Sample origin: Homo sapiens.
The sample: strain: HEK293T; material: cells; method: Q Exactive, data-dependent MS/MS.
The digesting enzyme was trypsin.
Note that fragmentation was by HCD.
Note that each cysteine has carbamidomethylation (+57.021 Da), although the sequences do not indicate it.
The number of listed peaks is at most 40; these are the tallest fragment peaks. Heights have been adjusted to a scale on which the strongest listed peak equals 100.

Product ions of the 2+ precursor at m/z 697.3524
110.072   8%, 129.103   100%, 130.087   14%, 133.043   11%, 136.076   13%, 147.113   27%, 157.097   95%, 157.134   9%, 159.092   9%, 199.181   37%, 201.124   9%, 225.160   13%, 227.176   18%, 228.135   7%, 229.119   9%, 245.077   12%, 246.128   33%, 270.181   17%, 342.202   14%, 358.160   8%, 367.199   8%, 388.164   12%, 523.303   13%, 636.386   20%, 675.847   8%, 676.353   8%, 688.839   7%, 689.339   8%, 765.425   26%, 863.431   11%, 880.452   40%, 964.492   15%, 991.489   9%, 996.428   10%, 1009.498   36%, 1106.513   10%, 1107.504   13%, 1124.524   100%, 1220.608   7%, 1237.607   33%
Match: (+43.01)-LLDEDEIRGYK (very high)
Mods: carbamylation on the N-terminus
Molecular formula: C60H96N16O22
Monoisotopic mass: 1392.6885 Da
Mass error: +1.2 ppm
Intensity explained: 75%
Backbone bonds with an ion: 9 of 10
From protein: 17S U2 SnRNP complex component HTATSF1 (HTATSF1, O43719)
Organism: Homo sapiens
Precursor neutral mass: 1392.690 Da
Annotated peaks: 129.103 a1, 130.087 y1-NH3, 136.076 immonium Y, 147.113 y1, 157.097 b1, 201.124 internal-LD-CO, 229.119 internal-LD, 245.077 internal-DE, 270.181 b2, 358.160 internal-LDE, 367.199 y3, 523.303 y4, 636.386 y5, 688.839 precursor-NH3²⁺, 689.339 precursor-NH3²⁺ 13C, 765.425 y6, 863.431 y7-NH3, 880.452 y7, 991.489 y8-H2O, 1009.498 y8, 1106.513 y9-H2O, 1107.504 y9-NH3, 1124.524 y9, 1237.607 y10